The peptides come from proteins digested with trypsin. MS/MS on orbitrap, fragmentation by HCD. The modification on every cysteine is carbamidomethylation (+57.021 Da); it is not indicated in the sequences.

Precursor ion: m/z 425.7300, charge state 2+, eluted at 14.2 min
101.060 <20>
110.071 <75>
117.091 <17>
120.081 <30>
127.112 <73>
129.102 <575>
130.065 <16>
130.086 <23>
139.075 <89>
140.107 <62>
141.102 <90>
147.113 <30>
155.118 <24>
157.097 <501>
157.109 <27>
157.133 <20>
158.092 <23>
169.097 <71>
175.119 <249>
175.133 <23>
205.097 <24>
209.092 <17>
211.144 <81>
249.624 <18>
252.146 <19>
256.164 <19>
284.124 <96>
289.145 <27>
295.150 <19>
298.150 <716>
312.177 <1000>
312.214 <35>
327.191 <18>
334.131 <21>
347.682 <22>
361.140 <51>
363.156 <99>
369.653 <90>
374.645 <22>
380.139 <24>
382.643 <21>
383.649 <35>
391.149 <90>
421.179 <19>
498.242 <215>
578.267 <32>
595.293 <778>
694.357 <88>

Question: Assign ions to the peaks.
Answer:
* 175.119 = y1
* 312.177 = y2
* 498.242 = y4
* 249.624 = y4²⁺
* 595.293 = y5
* 298.150 = y5²⁺
* 694.357 = y6
* 347.682 = y6²⁺
* 157.097 = b2
* 256.164 = b3
* 157.109 = y1-H2O
* 158.092 = y1-NH3
* 295.150 = y2-NH3
* 578.267 = y5-NH3
* 289.145 = y5-H2O²⁺
* 129.102 = a2
* 141.102 = internal PA-CO
* 169.097 = internal PA
* 284.124 = internal PAD
* 421.179 = internal PADH
* 110.071 = H immonium

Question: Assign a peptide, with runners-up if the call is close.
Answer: GVVPADHR, high

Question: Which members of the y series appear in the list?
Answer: y1, y2, y4, y5 and y6.

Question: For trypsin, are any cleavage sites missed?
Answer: No, none.

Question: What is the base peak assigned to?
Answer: The ion at m/z 312.177 is y2, corresponding to the last 2 residues (HR), charge 1+.